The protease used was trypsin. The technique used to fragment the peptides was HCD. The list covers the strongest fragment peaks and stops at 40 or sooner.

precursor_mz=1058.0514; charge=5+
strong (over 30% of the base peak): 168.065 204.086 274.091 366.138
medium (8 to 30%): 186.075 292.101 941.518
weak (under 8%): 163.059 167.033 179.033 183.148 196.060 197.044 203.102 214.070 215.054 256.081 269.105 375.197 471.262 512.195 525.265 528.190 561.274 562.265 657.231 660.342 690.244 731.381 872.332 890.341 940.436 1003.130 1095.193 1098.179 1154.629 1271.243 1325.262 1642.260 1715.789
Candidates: no peptide assigned
Neutral mass: 5285.221 Da